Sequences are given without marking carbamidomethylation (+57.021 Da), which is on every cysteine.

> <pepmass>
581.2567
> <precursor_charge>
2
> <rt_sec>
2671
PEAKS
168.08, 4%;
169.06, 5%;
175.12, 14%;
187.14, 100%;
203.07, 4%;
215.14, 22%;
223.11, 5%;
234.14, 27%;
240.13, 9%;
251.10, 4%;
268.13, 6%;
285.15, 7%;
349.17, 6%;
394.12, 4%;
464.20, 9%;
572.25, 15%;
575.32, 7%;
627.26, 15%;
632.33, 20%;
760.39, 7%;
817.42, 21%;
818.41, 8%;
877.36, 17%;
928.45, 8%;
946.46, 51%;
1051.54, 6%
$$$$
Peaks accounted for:
y2+ +SK	234.14
y3+ +D	349.17
y4+ +D	464.20
y5+ +Y	627.26
y7+ +SY	877.36
b3+ +QGV	285.15
b2-H2O+	168.08
b2-NH3+	169.06
b3-NH3+	268.13
precursor-H2O++	572.25
int YDD	394.12
Peptide candidates:
1) QGVSYYDDSK | 99%
Modified residues: none | Elemental formula: C50H72N12O20 | Theoretical neutral mass: 1160.4986 Da | Intensity explained: 29% | Bond coverage: 5 of 9 | From protein: UDP-N-acetylmuramoylalanine--D-glutamate ligase (murD, Q9HVZ9) | Protein positions: 317-326 | Neutral mass: 1160.499 Da
Probable second peptide in the scan: TIEGQGSLAER/2 at m/z 580.80, with y1+ 175.12, b2+ 215.14, y5+ 575.32, y6+ 632.33, y7+ 760.39, y8+ 817.42, y9+ 946.46

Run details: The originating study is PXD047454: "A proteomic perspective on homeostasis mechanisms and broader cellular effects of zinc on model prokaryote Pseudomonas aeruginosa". Sample source (organism): Pseudomonas aeruginosa PAO1. The sample: material: cells; medium: M9 minimal medium; time: 16 h (mid-log phase). Protease used: trypsin. These spectra were measured on Q Exactive.